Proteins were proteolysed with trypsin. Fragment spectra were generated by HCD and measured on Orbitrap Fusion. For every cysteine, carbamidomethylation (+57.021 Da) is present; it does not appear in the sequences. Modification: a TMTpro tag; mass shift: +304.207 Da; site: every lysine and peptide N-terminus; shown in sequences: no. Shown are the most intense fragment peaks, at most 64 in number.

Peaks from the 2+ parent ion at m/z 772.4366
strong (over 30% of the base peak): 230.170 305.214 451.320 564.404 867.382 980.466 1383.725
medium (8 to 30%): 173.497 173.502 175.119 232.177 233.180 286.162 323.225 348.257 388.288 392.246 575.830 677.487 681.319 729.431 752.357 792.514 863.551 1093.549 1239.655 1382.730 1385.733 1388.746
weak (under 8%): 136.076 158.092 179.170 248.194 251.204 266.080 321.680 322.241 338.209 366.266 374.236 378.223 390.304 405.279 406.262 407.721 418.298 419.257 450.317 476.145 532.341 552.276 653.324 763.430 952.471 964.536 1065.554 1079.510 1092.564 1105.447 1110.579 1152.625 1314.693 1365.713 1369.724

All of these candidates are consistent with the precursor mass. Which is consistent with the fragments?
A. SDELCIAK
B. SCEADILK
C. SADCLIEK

Answer: B, SCEADILK. Totals of matched b and y ions: 4 for A, 13 for B and 4 for C.

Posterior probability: 99%
Ion assignments:
| m/z | ion |
|---|---|
| 305.214 | cleaved tag |
| 392.246 | b1 |
| 451.320 | y1 |
| 476.145 | internal CEAD |
| 552.276 | b2 |
| 564.404 | y2 |
| 653.324 | a3 |
| 677.487 | y3 |
| 681.319 | b3 |
| 752.357 | b4 |
| 763.430 | precursor-H2O(2+) |
| 792.514 | y4 |
| 863.551 | y5 |
| 867.382 | b5 |
| 952.471 | a6 |
| 980.466 | b6 |
| 1065.554 | a7 |
| 1093.549 | b7 |
| 1152.625 | y7 |